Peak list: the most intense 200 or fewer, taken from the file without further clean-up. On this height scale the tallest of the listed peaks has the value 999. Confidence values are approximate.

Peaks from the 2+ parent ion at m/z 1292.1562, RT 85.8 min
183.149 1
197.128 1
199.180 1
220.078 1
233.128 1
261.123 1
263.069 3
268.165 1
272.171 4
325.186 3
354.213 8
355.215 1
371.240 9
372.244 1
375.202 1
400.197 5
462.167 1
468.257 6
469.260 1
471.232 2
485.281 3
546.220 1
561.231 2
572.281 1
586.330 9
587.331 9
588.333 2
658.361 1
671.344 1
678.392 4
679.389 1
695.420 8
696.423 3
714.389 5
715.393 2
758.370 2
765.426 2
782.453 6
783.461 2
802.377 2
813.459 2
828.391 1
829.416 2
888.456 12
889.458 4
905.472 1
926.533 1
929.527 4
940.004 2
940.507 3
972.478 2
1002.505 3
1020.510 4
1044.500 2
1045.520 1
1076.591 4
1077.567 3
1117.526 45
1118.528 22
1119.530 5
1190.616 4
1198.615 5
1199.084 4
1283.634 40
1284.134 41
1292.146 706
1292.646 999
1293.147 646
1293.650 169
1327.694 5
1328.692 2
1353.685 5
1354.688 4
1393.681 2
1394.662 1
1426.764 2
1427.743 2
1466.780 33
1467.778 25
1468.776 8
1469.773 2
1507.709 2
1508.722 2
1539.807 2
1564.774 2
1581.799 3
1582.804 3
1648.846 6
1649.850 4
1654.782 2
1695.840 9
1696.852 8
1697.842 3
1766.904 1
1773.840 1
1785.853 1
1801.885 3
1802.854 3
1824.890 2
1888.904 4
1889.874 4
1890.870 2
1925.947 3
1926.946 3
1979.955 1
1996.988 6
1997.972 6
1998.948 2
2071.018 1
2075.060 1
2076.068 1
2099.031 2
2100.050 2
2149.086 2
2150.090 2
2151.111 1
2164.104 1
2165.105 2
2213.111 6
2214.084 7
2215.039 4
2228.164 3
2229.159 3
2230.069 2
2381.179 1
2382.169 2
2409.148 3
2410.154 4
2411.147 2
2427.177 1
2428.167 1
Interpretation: GLPYRATENDIYNFFSPLNPVR, firm
Error: +2.4 ppm | Bonds covered: 16 of 21 | Observed mass: 2582.298 Da | Residues whose order the peaks leave open: G1-P3, Y4-R5, P17-L18, P20-V21
Annotation:
371.240 y3
485.281 y4
695.420 y6
782.453 y7
929.527 y8
1076.591 y9
1190.616 y10
1353.685 y11
1466.780 y12
1581.799 y13
1695.840 y14
1824.890 y15
1925.947 y16
1996.988 y17
268.165 b3
658.361 b6
888.456 b8
1002.505 b9
1117.526 b10
1393.681 b12
1507.709 b13
1654.782 b14
1801.885 b15
1888.904 b16
2099.031 b18
2409.148 b21
354.213 y3-NH3
468.257 y4-NH3
678.392 y6-NH3
765.426 y7-NH3
1564.774 y13-NH3
1979.955 y17-NH3
2071.018 a18
2381.179 a21
1283.634 parent-NH3++
1292.146 parent++
197.128 int PV
233.128 int PY-CO
261.123 int PY
325.186 int PLN
355.215 y3-NH3 M+1
372.244 y3 M+1
469.260 y4-NH3 M+1
696.423 y6 M+1
783.461 y7 M+1
889.458 b8 M+1
1118.528 b10 M+1
1119.530 b10 M+2
1284.134 parent-NH3++ M+1
1292.646 parent++ M+1
1293.147 parent++ M+2
1293.650 parent++ M+3
1354.688 y11 M+1
1467.778 y12 M+1
1468.776 y12 M+2
1469.773 y12 M+3
1508.722 b13 M+1
1582.804 y13 M+1
1696.852 y14 M+1
1697.842 y14 M+2
1926.946 y16 M+1
2100.050 b18 M+1
2382.169 a21 M+1
2410.154 b21 M+1
2411.147 b21 M+2

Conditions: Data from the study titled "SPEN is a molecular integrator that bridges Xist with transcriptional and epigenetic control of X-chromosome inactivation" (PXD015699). The sample analysed here came from Mus musculus. Sample details: material: nuclear extract; extract: GFP-trap immunoprecipitate. The sample was digested using trypsin. The peptide ions were fragmented by HCD; the mass spectrometer was Q Exactive HF-X.